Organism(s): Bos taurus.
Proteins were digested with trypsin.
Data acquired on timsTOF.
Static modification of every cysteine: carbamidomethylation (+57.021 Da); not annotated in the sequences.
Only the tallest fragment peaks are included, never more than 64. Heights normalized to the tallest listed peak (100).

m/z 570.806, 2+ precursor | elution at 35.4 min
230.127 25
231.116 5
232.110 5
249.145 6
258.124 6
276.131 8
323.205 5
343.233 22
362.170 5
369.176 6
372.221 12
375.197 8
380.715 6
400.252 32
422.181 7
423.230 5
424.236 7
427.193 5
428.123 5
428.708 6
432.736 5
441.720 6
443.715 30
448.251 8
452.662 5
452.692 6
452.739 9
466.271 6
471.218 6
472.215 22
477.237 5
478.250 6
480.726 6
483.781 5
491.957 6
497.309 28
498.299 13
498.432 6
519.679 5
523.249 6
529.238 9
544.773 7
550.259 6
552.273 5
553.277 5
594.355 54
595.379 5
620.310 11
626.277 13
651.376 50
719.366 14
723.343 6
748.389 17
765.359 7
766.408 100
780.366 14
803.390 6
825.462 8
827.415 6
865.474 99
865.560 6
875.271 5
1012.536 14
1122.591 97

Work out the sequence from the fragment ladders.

With a charge of 2+, the precursor at m/z 570.806 amounts to 1139.597 Da as a neutral molecule.

y ions in order from the C-terminus, measured from water plus a proton (19.018):
y ion 343.233: +324.215 = a stretch that the mass alone does not identify
y ion 400.252: +57.019 = G
y ion 497.309: +97.057 = P
y ion 594.355: +97.046 = P
y ion 651.376: +57.021 = G
y ion 766.408: +115.032 = D
y ion 865.474: +99.066 = V
y ion 1012.536: +147.062 = F
End of the y ladder to MH+: 128.07 = Q

Reading from the N-terminal end, the b series starts at a proton (1.007):
b2 276.131: +275.124 = possibly F + Q, or K + M(+15.99)
b3 375.197: +99.066 = V

That gives QFVDGPPG<gap 324.215>; these steps do not settle the rest.

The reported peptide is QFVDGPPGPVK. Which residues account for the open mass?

Gap 324.215 -> PVK (324.216)
The peptide's calculated mass is 1139.598 Da.

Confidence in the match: 0.99
Ions assigned: 258.124 (b2-18), 276.131 (b2), 343.233 (y3), 362.170 (int(FVD)), 369.176 (int(VDGP)), 375.197 (b3), 400.252 (y4), 424.236 (y9-18^2), 448.251 (int(PPGPV)), 472.215 (b4-18), 497.309 (y5), 529.238 (b5-18), 594.355 (y6), 626.277 (b6-18), 651.376 (y7), 723.343 (b7-18), 748.389 (y8-18), 766.408 (y8), 780.366 (b8-18), 865.474 (y9), 1012.536 (y10)